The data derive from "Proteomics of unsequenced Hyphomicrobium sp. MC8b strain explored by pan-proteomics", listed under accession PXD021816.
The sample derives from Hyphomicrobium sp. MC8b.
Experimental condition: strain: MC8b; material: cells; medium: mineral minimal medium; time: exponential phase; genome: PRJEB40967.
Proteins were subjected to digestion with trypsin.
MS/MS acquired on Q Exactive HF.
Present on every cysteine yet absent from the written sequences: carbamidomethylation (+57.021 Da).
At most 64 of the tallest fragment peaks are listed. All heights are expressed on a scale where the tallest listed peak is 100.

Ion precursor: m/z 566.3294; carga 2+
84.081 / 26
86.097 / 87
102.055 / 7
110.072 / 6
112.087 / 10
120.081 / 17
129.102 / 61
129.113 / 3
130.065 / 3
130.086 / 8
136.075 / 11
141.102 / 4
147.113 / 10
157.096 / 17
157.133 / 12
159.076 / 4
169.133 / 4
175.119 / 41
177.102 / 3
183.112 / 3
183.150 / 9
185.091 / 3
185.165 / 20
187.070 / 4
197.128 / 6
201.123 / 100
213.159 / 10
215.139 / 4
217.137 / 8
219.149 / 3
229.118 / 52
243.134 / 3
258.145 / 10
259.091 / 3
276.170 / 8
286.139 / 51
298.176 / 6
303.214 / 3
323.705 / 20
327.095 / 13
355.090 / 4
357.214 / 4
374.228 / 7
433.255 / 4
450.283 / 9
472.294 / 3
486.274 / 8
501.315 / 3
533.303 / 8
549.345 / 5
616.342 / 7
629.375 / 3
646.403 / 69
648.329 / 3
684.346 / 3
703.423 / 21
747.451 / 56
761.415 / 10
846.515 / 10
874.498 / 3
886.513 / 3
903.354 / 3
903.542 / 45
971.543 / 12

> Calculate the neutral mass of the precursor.
1130.644 Da, found by subtracting 1.00728 from the m/z and multiplying the difference by 2.

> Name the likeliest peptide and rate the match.
DLGVTPVFKR
P(correct): 99%

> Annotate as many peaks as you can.
- 201.12: a2
- 86.10: Imm-L/I
- 646.40: y5
- 129.10: internal GV-CO
- 747.45: y6
- 229.12: b2
- 286.14: b3
- 903.54: y8
- 175.12: y1
- 84.08: Imm-K-NH3
- 323.71: y5²⁺
- 120.08: Imm-F
- 157.10: internal GV
- 846.52: y7
- 112.09: Imm-R-NH3
- 258.15: a3
- 450.28: y3
- 276.17: internal FK
- 374.23: y6²⁺
- 298.18: internal VTP
- 197.13: internal PV
- 549.35: y4
- 433.26: y3-NH3
- 169.13: internal PV-CO
- 303.21: y2
- 886.51: y8-NH3
- 629.38: y5-NH3
- 129.11: Imm-R
- 472.29: internal PVFK
Likely also present: VLEEAPSPLLDEKTR (3+, m/z 566.31): b2 213.16, y4 533.30, y5 648.33, y6 761.42, y7 874.50